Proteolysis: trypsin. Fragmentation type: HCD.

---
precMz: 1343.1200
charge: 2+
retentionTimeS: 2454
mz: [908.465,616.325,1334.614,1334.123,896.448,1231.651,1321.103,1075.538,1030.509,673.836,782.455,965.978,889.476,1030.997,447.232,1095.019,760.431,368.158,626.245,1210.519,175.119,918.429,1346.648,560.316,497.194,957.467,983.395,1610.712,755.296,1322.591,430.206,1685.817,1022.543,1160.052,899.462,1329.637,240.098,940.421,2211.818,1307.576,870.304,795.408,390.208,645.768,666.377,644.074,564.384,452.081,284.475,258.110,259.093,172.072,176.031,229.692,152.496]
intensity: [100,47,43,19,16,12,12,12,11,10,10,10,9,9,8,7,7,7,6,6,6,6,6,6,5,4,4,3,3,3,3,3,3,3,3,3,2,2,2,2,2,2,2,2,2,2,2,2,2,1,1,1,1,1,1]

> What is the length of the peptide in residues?
Length: 24 residues.

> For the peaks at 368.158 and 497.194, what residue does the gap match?
A residue mass of 129.043, that of glutamate (E), matches the observed gap of 129.036.

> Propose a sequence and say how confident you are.
[Gln->pyro-Glu]-QQQEEEDLNLEDRGEETVLGGGTR
Conf.: secure

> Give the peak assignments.
172.07 [internal GGG], 175.12 [y1], 240.10 [b2], 258.11 [internal QE], 259.09 [internal EE], 368.16 [b3], 390.21 [y4], 430.21 [y5-NH3], 447.23 [y5], 497.19 [b4], 560.32 [y6], 616.33 [y12 2+], 626.25 [b5], 673.84 [y13 2+], 760.43 [y8], 870.30 [b7], 889.48 [y9], 899.46 [y17-H2O 2+], 908.47 [y17 2+], 957.47 [y18-NH3 2+], 965.98 [y18 2+], 983.40 [b8], 1030.51 [y19 2+], 1075.54 [y11], 1095.02 [y20 2+], 1210.52 [b10], 1231.65 [y12], 1329.64 [y13-NH3], 1334.12 [prec-H2O 2+], 1334.61 [prec-NH3 2+], 1610.71 [b13], 1685.82 [y16-NH3]

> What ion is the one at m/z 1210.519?
What appears at m/z 1210.519 is b10, namely the first 10 residues (QQQEEEDLNL), charge 1+.